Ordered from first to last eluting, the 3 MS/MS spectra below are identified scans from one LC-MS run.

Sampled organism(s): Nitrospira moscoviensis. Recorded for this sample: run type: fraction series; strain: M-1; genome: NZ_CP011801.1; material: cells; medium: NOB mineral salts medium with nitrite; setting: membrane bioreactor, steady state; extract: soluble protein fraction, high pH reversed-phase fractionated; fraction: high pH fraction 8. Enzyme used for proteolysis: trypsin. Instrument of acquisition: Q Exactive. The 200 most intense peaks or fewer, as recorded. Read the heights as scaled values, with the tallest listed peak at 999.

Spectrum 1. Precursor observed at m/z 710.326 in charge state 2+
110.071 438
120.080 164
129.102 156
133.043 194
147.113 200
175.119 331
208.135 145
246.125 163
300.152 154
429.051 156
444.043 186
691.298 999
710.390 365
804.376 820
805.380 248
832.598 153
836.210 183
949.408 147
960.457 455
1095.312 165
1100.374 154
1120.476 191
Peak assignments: 133.043 imm C(cam) | 175.119 y(1) | 300.152 b(3) | 691.298 y(7) | 804.376 y(8) | 805.380 y(8) isotope | 960.457 y(10) | 1120.476 y(11)
Peptide: ADLC(+57.02)GVIGADESGR
Match confidence: 90%
Runners-up: none
Calculated mass: 1418.6460 Da
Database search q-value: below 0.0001
Source protein: D-beta-D-heptose 7-phosphate kinase, domain I of bifunctional protein HldE (rfaEa, A0A0K2GFG7)
Taxon: Nitrospira moscoviensis
Order not shown by the fragments: A1-L3, G5-V6, G8-G13

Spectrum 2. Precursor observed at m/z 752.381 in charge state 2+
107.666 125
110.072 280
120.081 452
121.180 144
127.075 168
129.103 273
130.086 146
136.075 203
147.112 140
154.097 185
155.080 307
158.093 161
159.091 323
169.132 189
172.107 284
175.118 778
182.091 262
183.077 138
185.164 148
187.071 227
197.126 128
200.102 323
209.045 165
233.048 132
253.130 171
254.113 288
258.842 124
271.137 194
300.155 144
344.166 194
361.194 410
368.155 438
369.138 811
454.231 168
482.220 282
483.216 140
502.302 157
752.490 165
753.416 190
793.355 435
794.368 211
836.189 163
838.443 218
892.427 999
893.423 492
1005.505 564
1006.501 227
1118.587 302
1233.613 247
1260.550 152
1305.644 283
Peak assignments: 158.093 y(1)-NH3 | 159.091 imm W | 172.107 a(2) | 175.118 y(1) | 182.091 b(2)-H2O | 183.077 b(2)-NH3 | 187.071 int(AD) | 200.102 b(2) | 253.130 b(3)-H2O | 254.113 b(3)-NH3 | 271.137 b(3) | 300.155 int(ADL) | 344.166 y(2)-NH3 | 361.194 y(2) | 368.155 b(4)-H2O | 369.138 b(4)-NH3 | 482.220 b(5)-NH3 | 793.355 y(6) | 892.427 y(7) | 893.423 y(7) isotope | 1005.505 y(8) | 1006.501 y(8) isotope | 1118.587 y(9) | 1233.613 y(10)
Peptide: QAADLIVMATEWR
Match confidence: 99%
Runners-up: none
Calculated mass: 1502.7551 Da
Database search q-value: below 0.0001
Source protein: Putative Universal stress protein (NITMOv2_2991, A0A0K2GEL7)
Taxon: Nitrospira moscoviensis
Order not shown by the fragments: Q1-A2, M8-E11

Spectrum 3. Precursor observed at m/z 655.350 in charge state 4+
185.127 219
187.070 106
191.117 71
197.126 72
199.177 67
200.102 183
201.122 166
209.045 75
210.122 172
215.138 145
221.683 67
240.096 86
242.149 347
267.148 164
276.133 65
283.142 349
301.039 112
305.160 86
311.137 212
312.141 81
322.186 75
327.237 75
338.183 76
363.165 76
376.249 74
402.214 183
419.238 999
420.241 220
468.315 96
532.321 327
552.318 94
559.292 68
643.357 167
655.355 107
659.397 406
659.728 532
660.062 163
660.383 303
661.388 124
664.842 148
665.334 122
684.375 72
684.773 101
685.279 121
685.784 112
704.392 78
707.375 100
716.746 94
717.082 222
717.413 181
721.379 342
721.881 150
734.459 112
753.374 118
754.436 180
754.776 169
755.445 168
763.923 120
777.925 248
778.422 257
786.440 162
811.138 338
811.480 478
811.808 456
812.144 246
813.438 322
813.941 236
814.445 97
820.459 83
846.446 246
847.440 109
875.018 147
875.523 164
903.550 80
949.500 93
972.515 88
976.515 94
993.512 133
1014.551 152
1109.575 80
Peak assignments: 185.127 int(LA) | 187.070 int(GE) | 197.126 int(TI-H2O) | 200.102 int(AQ) | 210.122 y(3)^2+ | 215.138 int(TI) | 242.149 int(QL) | 276.133 int(AFG) | 283.142 a(2) | 305.160 y(2)-NH3 | 311.137 b(2) | 312.141 b(2) isotope | 322.186 y(2) | 363.165 int(YAQ) | 402.214 y(3)-NH3 | 419.238 y(3) | 420.241 y(3) isotope | 532.321 y(4) | 643.357 y(5)-NH3 | 660.383 y(5) | 661.388 y(5) isotope | 664.842 b(11)^2+ | 721.379 b(12)^2+ | 721.881 b(12)^2+ isotope | 777.925 b(13)^2+ | 778.422 b(13)^2+ isotope | 813.438 b(14)^2+ | 813.941 b(14)^2+ isotope | 814.445 b(14)^2+ 2nd isotope | 846.446 y(7) | 993.512 y(8)
Peptide: FYAQLVHDRPTILAFGEQLPFR
Match confidence: 90%
Runners-up: none
Calculated mass: 2617.3805 Da
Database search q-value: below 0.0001
Source protein: Methyltransferase type 11 domain-containing protein (NITMOv2_3505, A0A0K2GH13)
Taxon: Nitrospira moscoviensis
Order not shown by the fragments: F1-Y2, A3-T11, G16-E17, F21-R22